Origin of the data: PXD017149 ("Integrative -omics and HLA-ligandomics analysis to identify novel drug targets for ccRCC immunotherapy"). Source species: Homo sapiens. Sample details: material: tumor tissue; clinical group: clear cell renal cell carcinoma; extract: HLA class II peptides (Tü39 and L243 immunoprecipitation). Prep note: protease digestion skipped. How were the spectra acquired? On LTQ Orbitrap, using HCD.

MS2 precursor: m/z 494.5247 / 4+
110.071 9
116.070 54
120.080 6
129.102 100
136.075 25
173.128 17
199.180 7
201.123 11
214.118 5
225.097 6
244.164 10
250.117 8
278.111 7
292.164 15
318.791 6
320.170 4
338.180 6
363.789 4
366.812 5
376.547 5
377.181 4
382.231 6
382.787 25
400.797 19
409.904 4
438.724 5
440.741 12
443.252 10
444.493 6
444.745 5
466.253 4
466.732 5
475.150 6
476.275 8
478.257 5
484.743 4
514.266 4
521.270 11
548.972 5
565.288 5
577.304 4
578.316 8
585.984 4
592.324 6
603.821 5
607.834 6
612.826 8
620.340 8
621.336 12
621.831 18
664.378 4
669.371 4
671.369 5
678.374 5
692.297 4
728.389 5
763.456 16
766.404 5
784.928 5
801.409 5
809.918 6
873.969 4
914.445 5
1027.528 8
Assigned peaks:
y1 +P: 116.070
y2 +K: 244.164
y4 +NY: 521.270
y5 +V: 620.340
y14+++: 592.324
y14++++: 444.493
y15+++ +S: 621.336
y15++++: 466.253
b2 +LS: 201.123
b3 +H: 338.180
b8: 1027.528
b8++: 514.266
b9++ +K: 578.316
b10++ +S: 621.831
b11++ +I: 678.374
b13++ +VN: 784.928
b3-H2O: 320.170
b7-H2O++: 440.741
b10-H2O++: 612.826
b11-H2O++: 669.371
a2: 173.128
internal-VNY: 377.181
imm H: 110.071
imm Y: 136.075
y14++++ iso1: 444.745
Leading candidate: LSHLRQYEKSIVNYKP
Assignment confidence: 99%
Other contenders: none found
Chemical formula: C90H143N25O25 | Monoisotopic mass: 1974.0687 Da | Mass error: +0.5 ppm | Intensity explained: 43% | Bonds covered: 11 of 15 | Species: Homo sapiens | Observed mass: 1974.070 Da